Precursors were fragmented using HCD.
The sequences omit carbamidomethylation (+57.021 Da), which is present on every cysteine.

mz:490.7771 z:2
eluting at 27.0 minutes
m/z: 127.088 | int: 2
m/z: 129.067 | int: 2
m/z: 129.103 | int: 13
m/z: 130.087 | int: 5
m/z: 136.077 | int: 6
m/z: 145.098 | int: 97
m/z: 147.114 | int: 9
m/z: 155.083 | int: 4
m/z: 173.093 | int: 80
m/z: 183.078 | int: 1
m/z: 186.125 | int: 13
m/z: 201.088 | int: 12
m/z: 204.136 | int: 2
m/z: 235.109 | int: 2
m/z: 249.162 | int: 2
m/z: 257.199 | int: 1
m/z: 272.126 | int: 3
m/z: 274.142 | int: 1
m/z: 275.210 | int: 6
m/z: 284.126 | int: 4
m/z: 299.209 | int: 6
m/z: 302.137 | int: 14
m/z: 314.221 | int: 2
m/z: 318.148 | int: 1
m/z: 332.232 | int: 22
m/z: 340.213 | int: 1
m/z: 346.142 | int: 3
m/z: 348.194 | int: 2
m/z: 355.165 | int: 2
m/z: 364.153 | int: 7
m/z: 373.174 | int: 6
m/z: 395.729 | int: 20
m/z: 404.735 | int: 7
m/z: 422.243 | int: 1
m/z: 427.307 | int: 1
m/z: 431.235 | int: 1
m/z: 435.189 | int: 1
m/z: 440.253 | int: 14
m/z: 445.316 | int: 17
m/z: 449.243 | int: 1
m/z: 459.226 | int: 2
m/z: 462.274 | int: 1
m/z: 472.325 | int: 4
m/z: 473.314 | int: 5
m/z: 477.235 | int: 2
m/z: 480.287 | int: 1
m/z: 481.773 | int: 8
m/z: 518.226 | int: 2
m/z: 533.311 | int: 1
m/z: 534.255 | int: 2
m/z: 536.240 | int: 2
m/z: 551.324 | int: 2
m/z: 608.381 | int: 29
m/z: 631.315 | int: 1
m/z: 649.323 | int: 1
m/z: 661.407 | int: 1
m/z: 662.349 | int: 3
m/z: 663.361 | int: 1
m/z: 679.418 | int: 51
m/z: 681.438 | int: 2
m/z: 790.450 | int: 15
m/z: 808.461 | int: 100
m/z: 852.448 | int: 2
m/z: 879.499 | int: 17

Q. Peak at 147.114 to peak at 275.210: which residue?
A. The two peaks differ by 128.096; this matches lysine (K), residue mass 128.095.

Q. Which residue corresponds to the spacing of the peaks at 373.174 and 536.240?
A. The spacing of 163.066 matches tyrosine (Y), whose residue mass is 163.063.

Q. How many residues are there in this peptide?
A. It contains 9 residues.

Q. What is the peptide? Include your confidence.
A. TAEAYLGKK [very strong, 99%]

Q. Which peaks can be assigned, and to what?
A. 808.46 [y7+], 145.10 [a2+], 173.09 [b2+], 679.42 [y6+], 608.38 [y5+], 332.23 [y3+], 395.73 [y7-H2O++], 445.32 [y4+], 879.50 [y8+], 790.45 [y7-H2O+], 302.14 [b3+], 440.25 [y8++], 129.10 [y1-H2O+], 186.13 [GK internal], 201.09 [AE internal], 147.11 [y1+], 481.77 [precursor-H2O++], 404.74 [y7++], 364.15 [EAY internal], 373.17 [b4+], 136.08 [Y immonium], 275.21 [y2+], 299.21 [LGK internal], 130.09 [y1-NH3+], 155.08 [b2-H2O+], 284.13 [b3-H2O+], 272.13 [AEA internal], 346.14 [EAY-H2O internal], 235.11 [AY internal], 355.17 [b4-H2O+], 518.23 [b5-H2O+], 348.19 [AYL internal], 314.22 [y3-H2O+], 477.24 [EAYL internal], 536.24 [b5+], 462.27 [YLGK internal], 274.14 [a3+], 257.20 [y2-H2O+], 435.19 [AEAY internal], 649.32 [b6+], 340.21 [y6++], 631.32 [b6-H2O+], 183.08 [AE-H2O internal], 427.31 [y4-H2O+]

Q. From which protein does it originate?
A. Endoplasmic reticulum chaperone BiP (HSPA5, P11021), residues 156 to 164.